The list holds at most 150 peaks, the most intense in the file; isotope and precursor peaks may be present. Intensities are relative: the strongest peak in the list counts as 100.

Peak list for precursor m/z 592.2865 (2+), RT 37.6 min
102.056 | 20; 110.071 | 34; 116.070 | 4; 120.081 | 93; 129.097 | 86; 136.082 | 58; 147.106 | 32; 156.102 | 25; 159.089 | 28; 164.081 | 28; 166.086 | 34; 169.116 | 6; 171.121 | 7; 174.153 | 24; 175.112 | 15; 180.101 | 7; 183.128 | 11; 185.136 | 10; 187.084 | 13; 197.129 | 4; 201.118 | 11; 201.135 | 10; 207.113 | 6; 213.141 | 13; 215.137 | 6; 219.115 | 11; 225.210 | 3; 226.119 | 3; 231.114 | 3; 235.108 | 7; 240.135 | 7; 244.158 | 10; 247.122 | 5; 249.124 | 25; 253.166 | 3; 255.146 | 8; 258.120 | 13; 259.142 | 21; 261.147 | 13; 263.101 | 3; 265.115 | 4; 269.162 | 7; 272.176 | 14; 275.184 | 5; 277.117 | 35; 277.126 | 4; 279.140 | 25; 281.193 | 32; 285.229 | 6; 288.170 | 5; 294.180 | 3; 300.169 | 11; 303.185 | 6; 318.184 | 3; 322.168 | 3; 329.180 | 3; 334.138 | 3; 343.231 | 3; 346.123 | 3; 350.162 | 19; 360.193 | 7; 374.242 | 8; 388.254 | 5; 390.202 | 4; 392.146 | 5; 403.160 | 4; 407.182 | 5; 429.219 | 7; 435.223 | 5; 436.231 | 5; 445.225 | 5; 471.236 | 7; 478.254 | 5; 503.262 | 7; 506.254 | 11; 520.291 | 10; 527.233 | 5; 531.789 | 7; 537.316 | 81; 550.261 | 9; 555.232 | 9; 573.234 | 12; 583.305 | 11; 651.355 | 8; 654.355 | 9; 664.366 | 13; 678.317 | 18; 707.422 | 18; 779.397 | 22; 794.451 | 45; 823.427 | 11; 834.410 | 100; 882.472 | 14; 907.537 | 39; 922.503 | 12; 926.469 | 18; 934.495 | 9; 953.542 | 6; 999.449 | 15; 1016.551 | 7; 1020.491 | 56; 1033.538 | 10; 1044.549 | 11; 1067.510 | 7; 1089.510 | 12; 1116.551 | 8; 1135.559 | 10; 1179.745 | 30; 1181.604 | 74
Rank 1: (+26.02)-HWGVWTSER
Match confidence: moderate, 70%
Neutral mass: 1182.558 Da
Peak annotations: 678.317 y5; 834.410 y7; 1020.491 y8; 164.081 b1; 350.162 b2; 407.182 b3; 506.254 b4; 322.168 a2; 478.254 a4; 102.056 imm(E); 110.071 imm(H); 159.089 imm(W)

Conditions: Protein cleavage by trypsin.